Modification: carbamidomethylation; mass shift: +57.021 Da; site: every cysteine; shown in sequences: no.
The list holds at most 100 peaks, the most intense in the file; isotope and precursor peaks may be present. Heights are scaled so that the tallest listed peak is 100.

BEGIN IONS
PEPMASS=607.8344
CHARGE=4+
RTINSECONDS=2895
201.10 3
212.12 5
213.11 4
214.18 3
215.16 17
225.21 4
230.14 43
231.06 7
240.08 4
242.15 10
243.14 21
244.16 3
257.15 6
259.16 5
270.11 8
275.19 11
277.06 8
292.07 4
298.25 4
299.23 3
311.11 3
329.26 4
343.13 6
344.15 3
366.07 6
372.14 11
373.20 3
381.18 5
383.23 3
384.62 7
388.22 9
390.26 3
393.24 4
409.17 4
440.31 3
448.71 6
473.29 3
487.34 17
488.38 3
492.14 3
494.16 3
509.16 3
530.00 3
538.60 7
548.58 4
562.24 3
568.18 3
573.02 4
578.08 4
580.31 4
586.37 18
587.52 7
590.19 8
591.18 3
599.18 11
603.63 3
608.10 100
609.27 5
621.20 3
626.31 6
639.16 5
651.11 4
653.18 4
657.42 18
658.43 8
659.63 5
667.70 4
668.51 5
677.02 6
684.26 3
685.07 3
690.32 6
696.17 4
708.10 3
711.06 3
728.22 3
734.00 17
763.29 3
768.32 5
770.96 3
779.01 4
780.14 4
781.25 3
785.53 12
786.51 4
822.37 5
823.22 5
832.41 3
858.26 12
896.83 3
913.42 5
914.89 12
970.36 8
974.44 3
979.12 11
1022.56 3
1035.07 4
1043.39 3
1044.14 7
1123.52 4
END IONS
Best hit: TQLEELASHLETYQQAVVLKK
Estimated confidence: almost certain
Next best: nothing close
Modified residues: none
Calculated mass: 2427.3009 Da
Precursor mass error: +3.1 ppm
Cleavages seen: 13 of 20
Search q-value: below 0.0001
From protein: Iron permease EfeU (efeU, P39595)
Position in protein: 99-119
Organism: Bacillus subtilis
Residues the ladder does not order: T1-Q2, E5-L6, A7-S8, H9-E11, Y13-Q14
Peak assignments:
mz,ion
275.19,y2 +KK
388.22,y3 +L
487.34,y4 +V
586.37,y5 +V
657.42,y6 +A
329.26,y6^2+
785.53,y7 +Q
779.01,y13^2+
858.26,y15^2+ +AS
979.12,y17^2+ +EL
734.00,y19^3+ +LE
230.14,b2 +TQ
343.13,b3 +L
626.31,b11^2+
677.02,b12^2+ +T
257.15,y2-H2O
212.12,b2-H2O
768.32,b7-NH3
488.38,y4 iso1
587.52,y5 iso1
658.43,y6 iso1
786.51,y7 iso1

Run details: The biological source of the sample is Bacillus subtilis subsp. subtilis NCIB 3610 = ATCC 6051 = DSM 10. Proteins were cut into peptides with trypsin. Fragmentation = HCD. Expect fragment mass errors of up to 0.5 m/z.